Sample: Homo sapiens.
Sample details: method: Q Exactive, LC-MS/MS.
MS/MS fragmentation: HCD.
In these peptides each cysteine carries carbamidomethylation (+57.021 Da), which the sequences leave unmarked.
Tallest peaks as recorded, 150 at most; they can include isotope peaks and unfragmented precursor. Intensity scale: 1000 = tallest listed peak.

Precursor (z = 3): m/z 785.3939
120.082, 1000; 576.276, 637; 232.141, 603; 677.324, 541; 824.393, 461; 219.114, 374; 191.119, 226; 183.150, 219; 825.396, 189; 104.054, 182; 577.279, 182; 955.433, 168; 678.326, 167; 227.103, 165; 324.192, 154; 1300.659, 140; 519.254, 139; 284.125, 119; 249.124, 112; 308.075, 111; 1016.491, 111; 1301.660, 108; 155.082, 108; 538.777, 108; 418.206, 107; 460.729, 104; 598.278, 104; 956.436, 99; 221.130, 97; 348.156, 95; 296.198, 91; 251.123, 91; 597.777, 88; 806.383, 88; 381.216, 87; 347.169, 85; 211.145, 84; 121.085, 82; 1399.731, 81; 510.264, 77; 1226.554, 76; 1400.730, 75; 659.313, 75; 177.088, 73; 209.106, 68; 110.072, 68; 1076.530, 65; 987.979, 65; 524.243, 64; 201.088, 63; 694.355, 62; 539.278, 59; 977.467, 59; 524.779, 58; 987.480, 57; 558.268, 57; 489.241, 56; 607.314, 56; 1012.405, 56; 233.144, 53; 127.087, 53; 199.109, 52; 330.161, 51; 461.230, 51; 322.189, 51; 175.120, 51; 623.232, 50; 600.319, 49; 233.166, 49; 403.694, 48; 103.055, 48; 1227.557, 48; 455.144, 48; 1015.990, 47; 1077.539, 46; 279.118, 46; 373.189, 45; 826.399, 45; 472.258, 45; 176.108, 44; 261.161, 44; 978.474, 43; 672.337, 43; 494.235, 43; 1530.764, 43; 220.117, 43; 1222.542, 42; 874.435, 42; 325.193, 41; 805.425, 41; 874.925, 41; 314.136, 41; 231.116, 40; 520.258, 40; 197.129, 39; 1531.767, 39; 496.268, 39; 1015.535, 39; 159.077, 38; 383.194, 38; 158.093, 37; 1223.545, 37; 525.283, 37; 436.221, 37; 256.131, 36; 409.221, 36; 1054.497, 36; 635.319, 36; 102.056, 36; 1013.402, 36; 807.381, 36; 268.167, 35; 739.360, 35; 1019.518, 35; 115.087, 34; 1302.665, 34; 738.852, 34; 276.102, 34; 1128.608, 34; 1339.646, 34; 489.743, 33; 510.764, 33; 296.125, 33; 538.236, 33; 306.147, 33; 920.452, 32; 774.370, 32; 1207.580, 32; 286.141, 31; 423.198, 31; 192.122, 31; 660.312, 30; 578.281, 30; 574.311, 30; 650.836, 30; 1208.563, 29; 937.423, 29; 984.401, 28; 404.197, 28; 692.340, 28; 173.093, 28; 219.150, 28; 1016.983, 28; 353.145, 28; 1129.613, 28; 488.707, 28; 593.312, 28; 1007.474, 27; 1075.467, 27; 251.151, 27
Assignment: [-17.0265]-QLVGPESIAHIGDVMFTGTADGR, 99%
Modified residues: cyclisation to pyroglutamate on the N-terminus
Calculated mass: 2353.1372 Da
Error: +9.6 ppm
Cleavages seen: 17 of 22
Protein: Adipocyte plasma membrane-associated protein (APMAP, Q9HDC9)
Position in protein: 98-120
Precursor neutral mass: 2353.160 Da
Matched peaks: immonium E at 102.056 | immonium M at 104.054 | immonium H at 110.072 | immonium F at 120.082 | immonium F iso1 at 121.085 | int GP-CO at 127.087 | int GP at 155.082 | y1-NH3 at 158.093 | int TG at 159.077 | int TA at 173.093 | y1 at 175.120 | a2 at 197.129 | int PE-CO at 199.109 | int AH at 209.106 | int FT-CO at 221.130 | int PE at 227.103 | int VM at 231.116 | y2 at 232.141 | y2 iso1 at 233.144 | int FT at 249.124 | y5-H2O^2 at 251.123 | int HI at 251.151 | int MF at 279.118 | int GPE at 284.125 | int IGD at 286.141 | int PES-H2O at 296.125 | a3 at 296.198 | int FTG at 306.147 | int PES at 314.136 | int IAH at 322.189 | b3 at 324.192 | b3 iso1 at 325.193 | y7-H2O^2 at 330.161 | y3 at 347.169 | b4 at 381.216 | int VGPE at 383.194 | y8-H2O^2 at 403.694 | y8-H2O^2 iso1 at 404.197 | int SIAH at 409.221 | y4 at 418.206 | int HIGD at 423.198 | y5 at 519.254 | y5 iso1 at 520.258 | y6-H2O at 558.268 | y6 at 576.276 | y6 iso1 at 577.279 | y6 iso2 at 578.281 | b6 at 607.314 | int PESIAH at 635.319 | b13^2 at 650.836 | y7-H2O at 659.313 | y7-H2O iso1 at 660.312 | y7 at 677.324 | y7 iso1 at 678.326 | y14^2 at 738.852 | y14^2 iso1 at 739.360 | y15^2 at 774.370 | y8-H2O at 806.383 | y8-H2O iso1 at 807.381 | y8 at 824.393 | y8 iso1 at 825.396 | y8 iso2 at 826.399 | y17^2 at 874.435 | y9-H2O at 937.423 | y9 at 955.433 | y9 iso1 at 956.436 | y19^2 at 987.480 | y19^2 iso1 at 987.979 | y20-NH3^2 at 1007.474 | b10 at 1015.535 | y20^2 at 1015.990 | y20^2 iso1 at 1016.491 | y10 at 1054.497 | b11 at 1128.608 | b11 iso1 at 1129.613 | y12 at 1226.554 | y12 iso1 at 1227.557 | b13 at 1300.659 | b13 iso1 at 1301.660 | b13 iso2 at 1302.665 | y13 at 1339.646 | b14 at 1399.731 | b14 iso1 at 1400.730 | b15 at 1530.764 | b15 iso1 at 1531.767